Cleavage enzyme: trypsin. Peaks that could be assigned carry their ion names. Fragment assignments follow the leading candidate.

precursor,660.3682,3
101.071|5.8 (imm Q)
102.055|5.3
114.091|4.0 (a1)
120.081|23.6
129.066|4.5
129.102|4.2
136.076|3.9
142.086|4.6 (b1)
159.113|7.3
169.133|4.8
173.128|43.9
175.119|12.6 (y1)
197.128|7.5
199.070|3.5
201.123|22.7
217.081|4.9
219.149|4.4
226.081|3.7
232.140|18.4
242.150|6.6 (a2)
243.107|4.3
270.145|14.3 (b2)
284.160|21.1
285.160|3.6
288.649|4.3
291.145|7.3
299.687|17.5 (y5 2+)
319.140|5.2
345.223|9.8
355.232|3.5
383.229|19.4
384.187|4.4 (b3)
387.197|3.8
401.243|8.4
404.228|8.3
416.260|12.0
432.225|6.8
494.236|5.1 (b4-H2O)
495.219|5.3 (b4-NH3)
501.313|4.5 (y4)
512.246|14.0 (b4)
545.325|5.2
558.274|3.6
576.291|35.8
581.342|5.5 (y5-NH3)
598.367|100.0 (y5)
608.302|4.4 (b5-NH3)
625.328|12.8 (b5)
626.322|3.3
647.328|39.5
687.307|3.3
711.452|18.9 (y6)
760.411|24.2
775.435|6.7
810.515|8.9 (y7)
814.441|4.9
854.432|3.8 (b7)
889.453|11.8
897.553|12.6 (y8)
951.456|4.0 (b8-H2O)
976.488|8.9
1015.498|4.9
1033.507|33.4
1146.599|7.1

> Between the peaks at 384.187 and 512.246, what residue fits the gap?
Gap: 128.059 | Match: glutamine (Q) | Residue mass: 128.059

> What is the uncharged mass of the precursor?
By the relation M = (m/z − 1.00728) × 3, M is 1978.083 Da.

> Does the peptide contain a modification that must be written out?
Yes, it bears formylation on the N-terminus.

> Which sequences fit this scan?
(+27.99)-LQNQLQTDLSVIPVINR
Est. probability: 85%
Next best: none

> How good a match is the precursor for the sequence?
Computed m/z 660.3689, giving -1.0 ppm error.

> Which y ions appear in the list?
y1, y4, y5, y6, y7 and y8.